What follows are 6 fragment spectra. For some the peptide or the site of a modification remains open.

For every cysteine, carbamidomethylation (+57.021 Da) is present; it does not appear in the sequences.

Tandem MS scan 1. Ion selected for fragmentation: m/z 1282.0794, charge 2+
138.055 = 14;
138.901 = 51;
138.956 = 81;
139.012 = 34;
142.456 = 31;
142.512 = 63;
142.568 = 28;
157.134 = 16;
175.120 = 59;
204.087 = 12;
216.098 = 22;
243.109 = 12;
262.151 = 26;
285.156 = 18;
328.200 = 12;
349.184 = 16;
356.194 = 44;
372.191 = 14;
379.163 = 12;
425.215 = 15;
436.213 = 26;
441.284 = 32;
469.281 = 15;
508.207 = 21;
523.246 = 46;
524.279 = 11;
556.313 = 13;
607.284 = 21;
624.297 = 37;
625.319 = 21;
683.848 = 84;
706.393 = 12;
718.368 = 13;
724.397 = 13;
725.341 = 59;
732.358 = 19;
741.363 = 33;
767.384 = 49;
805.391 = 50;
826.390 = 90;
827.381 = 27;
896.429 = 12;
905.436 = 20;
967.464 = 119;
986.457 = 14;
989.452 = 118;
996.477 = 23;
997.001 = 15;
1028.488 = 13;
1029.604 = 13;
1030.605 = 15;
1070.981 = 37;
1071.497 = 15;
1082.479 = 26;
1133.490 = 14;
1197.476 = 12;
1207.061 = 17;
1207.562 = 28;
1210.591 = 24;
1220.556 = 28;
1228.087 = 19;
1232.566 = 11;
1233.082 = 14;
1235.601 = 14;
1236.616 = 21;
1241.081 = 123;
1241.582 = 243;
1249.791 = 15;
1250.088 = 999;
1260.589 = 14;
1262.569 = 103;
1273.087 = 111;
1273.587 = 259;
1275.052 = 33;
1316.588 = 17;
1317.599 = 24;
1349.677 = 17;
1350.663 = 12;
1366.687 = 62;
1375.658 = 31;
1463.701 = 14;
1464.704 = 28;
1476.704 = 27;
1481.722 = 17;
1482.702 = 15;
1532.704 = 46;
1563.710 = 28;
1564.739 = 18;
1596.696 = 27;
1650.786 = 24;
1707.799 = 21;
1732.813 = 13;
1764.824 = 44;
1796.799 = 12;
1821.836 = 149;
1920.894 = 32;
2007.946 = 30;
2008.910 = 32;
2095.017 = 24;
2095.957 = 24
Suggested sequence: SQYEVM[Oxidation]AEQN[Deamidated]RKDAEAWFTSR
Est. probability: 0.99
Formula: C109H163N31O39S; Precursor mass error: -0.1 ppm; Matched intensity: 48%; Bond coverage: 15 of 20; From protein: Keratin, type I cytoskeletal 19 (KRT19, P08727); Order taken from the database: S1-Q2, A7-E8, A16-T19
Ion assignments: y1 175.12, y2 262.15, y6 767.38, y7 896.43, y8 967.46, y9 1082.48, y10 1210.59, y11 1366.69, y11++ 683.85, y12 1481.72, y12++ 741.36, y13++ 805.39, y15++ 905.44, y17++ 1028.49, b2 216.10, b3 379.16, b4 508.21, b5 607.28, b10 1197.48, b13 1596.70, b15 1796.80, y11-NH3 1349.68, y12-H2O 1463.70, y12-NH3 1464.70, y12-H2O++ 732.36, b13-CH4SO 1532.70, precursor-CH4SO++ 1250.09, precursor-H2O++ 1273.09, precursor-NH3++ 1273.59

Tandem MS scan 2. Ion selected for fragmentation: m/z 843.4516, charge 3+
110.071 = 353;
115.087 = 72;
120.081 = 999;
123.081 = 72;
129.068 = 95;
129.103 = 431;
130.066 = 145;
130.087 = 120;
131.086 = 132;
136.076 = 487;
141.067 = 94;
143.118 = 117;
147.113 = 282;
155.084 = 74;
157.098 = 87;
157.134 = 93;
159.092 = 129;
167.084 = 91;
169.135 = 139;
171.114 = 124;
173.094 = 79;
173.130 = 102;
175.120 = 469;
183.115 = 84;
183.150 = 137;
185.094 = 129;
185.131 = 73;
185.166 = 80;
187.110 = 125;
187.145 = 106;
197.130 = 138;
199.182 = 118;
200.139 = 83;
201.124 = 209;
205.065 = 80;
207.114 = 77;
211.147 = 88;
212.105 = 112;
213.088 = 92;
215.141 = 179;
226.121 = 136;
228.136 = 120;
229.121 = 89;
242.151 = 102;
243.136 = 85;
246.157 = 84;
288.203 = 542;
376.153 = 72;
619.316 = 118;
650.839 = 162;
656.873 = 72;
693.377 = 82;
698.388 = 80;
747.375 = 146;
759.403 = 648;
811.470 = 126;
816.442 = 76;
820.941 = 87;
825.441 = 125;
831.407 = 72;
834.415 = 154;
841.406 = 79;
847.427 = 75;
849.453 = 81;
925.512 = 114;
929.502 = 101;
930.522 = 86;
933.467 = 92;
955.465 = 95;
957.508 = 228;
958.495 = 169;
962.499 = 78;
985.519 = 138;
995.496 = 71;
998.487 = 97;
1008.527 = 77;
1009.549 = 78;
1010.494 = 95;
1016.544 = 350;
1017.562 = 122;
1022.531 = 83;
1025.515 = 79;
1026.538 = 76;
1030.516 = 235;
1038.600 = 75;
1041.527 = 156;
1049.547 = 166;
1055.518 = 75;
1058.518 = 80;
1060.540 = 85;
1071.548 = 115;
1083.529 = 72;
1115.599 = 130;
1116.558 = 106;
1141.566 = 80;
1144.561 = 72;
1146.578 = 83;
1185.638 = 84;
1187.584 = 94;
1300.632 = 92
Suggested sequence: LN[Deamidated]GGKVQLNLM[Oxidation]DLVSGIPATQSQK
Est. probability: 0.90
Alternative assignments: LNGGKVQ[Deamidated]LNLM[Oxidation]DLVSGIPATQSQK (0.10)
Localization is not certain.
Formula: C108H186N30O37S; Precursor mass error: +0.5 ppm; Matched intensity: 22%; Bond coverage: 12 of 23; From protein: Laminin subunit beta-3 (LAMB3, Q13751); Order taken from the database: L1-N2, G3-Q7, G16-I17, P18-Q23
Ion assignments (top candidate): y1 147.11, y7 759.40, y9 929.50, y10 1016.54, y11 1115.60, b2 229.12, b7 698.39, b8 811.47, b9 925.51, b10 1038.60, b11 1185.64, b12++ 650.84, y1-H2O 129.10, y1-NH3 130.09, y3-NH3++ 173.09, a2 201.12

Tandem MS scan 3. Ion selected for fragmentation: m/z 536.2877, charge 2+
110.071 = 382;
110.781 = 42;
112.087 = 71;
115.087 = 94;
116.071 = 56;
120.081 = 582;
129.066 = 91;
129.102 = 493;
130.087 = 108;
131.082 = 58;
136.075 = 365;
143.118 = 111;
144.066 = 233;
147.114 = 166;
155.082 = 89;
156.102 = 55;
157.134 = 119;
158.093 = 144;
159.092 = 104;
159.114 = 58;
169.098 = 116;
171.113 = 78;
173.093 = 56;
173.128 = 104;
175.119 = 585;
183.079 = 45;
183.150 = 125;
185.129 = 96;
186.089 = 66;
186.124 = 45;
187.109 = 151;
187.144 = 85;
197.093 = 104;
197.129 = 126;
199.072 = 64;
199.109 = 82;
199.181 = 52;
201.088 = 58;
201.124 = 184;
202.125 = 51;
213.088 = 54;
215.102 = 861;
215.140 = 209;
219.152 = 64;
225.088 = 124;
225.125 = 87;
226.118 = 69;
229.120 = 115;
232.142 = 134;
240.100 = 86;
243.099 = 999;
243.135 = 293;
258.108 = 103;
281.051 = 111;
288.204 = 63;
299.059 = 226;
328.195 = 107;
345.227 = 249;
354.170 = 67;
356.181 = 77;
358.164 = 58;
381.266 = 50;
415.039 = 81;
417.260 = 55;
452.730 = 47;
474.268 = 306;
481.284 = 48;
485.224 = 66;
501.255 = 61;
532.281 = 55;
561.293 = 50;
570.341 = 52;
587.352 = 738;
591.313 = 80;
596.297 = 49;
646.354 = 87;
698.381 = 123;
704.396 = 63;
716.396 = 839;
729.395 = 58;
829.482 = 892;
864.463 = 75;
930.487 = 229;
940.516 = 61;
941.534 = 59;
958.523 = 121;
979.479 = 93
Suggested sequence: [Acetyl]-AELELELGR
Est. probability: 0.85
Formula: C46H78N12O17; Precursor mass error: +0.1 ppm; Matched intensity: 51%; Bond coverage: 8 of 8; From protein: Plectin (PLEC, Q15149); Order taken from the database: none
Ion assignments: y1 175.12, y2 232.14, y3 345.23, y4 474.27, y5 587.35, y6 716.40, y7 829.48, y8 958.52, b2 243.10, b3 356.18, b4 485.22, y1-NH3 158.09, y3-NH3 328.20, y6-H2O 698.38, y8-H2O 940.52, b2-H2O 225.09, a2 215.10, internal LG-CO 143.12, internal LG 171.11, internal EL-CO 215.14, internal EL-H2O 225.13, internal EL 243.14, imm(R-NH3) 112.09

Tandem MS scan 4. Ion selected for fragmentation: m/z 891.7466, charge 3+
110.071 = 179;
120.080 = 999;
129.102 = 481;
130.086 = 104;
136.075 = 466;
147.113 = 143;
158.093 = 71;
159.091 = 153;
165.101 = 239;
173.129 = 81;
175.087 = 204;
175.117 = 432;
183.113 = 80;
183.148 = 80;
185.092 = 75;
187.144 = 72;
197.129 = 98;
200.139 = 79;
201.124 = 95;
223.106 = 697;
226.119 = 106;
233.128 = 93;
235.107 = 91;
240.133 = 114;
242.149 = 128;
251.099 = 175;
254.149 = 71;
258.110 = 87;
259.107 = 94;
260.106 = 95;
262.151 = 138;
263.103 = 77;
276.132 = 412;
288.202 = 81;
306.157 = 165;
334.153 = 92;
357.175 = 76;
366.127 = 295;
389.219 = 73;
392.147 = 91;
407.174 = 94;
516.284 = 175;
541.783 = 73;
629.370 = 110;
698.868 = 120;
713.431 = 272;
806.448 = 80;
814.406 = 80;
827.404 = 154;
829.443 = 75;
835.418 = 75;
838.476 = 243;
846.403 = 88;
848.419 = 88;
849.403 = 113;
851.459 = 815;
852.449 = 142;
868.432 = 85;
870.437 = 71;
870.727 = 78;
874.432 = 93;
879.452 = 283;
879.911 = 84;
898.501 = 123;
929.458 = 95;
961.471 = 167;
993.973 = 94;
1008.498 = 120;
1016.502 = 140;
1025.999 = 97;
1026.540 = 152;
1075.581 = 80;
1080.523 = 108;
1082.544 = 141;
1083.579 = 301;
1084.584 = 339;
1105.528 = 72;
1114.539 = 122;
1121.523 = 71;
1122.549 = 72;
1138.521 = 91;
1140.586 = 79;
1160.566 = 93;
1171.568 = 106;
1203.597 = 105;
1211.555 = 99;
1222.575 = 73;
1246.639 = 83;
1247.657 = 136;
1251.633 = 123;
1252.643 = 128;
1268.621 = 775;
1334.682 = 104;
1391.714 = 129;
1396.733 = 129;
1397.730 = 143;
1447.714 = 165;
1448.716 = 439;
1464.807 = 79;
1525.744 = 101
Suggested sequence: SYDFEFMQVEKPYESYIGANVR selected as M+1
Est. probability: 0.50
Alternative assignments: SYDFEFMQ[Deamidated]VEKPYESYIGANVR (0.35)
Deamidation and a 13C precursor both add about 1 Da.
From protein: Vacuolar protein sorting-associated protein 26A (VPS26A, O75436)
Ion assignments (top candidate): y1 175.12, y5 516.28, y6 629.37, y8 879.45, y9 1008.50, y10 1171.57, y11 1268.62, y12 1396.73, y12++ 698.87, y13 1525.74, y18++ 1080.52, y20++ 1211.56, b2 251.10, b3 366.13, y1-NH3 158.09, y15-NH3++ 868.43, a2 223.11, internal IGA 242.15, internal QVE 357.18, internal FMQ 407.17, imm(F) 120.08, imm(Y) 136.08, y12 isotope 1397.73

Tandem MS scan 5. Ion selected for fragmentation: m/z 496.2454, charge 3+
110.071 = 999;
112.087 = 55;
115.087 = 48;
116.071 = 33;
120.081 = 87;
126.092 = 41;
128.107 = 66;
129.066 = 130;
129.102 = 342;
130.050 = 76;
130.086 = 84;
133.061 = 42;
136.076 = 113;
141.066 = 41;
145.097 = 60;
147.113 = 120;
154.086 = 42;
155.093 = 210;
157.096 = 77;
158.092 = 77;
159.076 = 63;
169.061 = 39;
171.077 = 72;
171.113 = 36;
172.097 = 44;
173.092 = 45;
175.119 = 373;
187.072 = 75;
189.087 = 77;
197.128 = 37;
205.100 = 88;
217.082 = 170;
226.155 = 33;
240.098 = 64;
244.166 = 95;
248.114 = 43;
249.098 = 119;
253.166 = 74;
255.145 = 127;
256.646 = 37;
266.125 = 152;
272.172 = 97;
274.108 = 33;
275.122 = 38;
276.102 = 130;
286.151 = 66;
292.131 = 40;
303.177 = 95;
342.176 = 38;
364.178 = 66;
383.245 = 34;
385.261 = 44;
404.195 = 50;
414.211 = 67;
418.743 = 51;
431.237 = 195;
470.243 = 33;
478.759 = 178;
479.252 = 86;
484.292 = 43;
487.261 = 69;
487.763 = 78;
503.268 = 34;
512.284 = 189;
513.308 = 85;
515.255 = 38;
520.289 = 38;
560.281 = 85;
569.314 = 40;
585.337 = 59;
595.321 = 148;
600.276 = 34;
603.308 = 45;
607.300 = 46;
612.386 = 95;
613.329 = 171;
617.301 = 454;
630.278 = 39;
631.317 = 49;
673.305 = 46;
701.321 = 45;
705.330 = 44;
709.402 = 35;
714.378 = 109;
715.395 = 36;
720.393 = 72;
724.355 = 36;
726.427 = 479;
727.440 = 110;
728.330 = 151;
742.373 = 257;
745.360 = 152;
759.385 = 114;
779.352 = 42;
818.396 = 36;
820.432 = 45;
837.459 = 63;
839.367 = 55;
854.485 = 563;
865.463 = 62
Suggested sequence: [Acetyl]-LRAETEQGEQQR
Est. probability: 0.70
Ion assignments: y1 175.12, y2 303.18, y3 431.24, y4 560.28, y5 617.30, y6 745.36, b3 383.25, b4 512.28, b4++ 256.65, b5 613.33, b6 742.37, y1-NH3 158.09, y2-NH3 286.15, y3-NH3 414.21, y5-NH3 600.28, y6-NH3 728.33, y6-H2O++ 364.18, b5-H2O 595.32, a1 128.11, a4 484.29, a5 585.34, a6 714.38, imm(R-NH3) 112.09

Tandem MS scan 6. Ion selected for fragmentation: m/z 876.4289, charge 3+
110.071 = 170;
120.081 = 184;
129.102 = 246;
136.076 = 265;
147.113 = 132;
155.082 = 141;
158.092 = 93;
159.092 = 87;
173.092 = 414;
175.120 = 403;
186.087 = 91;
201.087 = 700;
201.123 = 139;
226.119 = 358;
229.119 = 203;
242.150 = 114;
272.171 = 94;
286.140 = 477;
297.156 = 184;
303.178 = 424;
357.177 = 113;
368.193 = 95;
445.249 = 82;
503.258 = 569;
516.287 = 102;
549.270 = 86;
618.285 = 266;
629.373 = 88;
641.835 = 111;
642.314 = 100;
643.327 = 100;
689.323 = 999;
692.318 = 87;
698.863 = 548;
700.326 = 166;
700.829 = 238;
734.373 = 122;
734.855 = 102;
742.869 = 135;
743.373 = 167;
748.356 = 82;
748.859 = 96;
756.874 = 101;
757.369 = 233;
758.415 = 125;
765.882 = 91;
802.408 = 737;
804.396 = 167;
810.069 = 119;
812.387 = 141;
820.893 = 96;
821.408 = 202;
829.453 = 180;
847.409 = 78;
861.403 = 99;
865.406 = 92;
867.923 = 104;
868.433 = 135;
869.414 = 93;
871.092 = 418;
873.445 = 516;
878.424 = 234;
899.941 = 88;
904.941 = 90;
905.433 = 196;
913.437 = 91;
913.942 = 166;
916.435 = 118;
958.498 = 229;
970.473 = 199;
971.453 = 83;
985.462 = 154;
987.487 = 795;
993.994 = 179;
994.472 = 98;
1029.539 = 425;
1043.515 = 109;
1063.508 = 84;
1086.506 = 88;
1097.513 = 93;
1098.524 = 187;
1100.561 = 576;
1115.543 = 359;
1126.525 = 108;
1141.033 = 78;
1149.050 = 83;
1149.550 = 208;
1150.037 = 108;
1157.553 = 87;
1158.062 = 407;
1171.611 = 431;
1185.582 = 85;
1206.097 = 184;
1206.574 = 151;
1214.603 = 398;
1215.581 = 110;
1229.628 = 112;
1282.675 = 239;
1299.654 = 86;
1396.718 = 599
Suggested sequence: AEIDNVK[Formyl]KQCANLQNAIADAEQR
Est. probability: 0.50
Alternative assignments: AEIDNVKK[Formyl]QCANLQNAIADAEQR (0.35)
Localization is not certain.
From protein: Keratin, type II cytoskeletal 5 (KRT5, P13647)
Ion assignments (top candidate): y1 175.12, y2 303.18, y4 503.26, y5 618.29, y6 689.32, y7 802.41, y8 873.45, y9 987.49, y10 1115.54, y20++ 1157.55, b2 201.09, b6 642.31, b10 1214.60, b11++ 643.33, b12++ 700.33, b13++ 756.87, b14++ 820.89, b16++ 913.44, b20++ 1098.52, y1-NH3 158.09, y9-NH3 970.47, y10-H2O++ 549.27, y20-NH3++ 1149.05, b13-NH3++ 748.36, b14-NH3++ 812.39, b15-NH3++ 869.41, b16-NH3++ 904.94, a2 173.09, b12++ isotope 700.83, b13-NH3++ isotope 748.86, b16++ isotope 913.94, y20-NH3++ isotope 1149.55

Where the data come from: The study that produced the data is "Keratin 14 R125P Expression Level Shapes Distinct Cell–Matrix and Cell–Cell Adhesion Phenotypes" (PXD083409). Organism of origin: Homo sapiens. Cells grown 72 h, crosslinked with DTBP, lysed in RIPA, cell bodies washed off, adhesion complexes scraped, acetone-precipitated, in-gel trypsin digested; nanoLC-MS/MS (UltiMate 3000, Q Exactive HF, 60 min gradient), Mascot/Scaffold spectral counting. Proteolysis: trypsin. MS instrument: Q Exactive HF.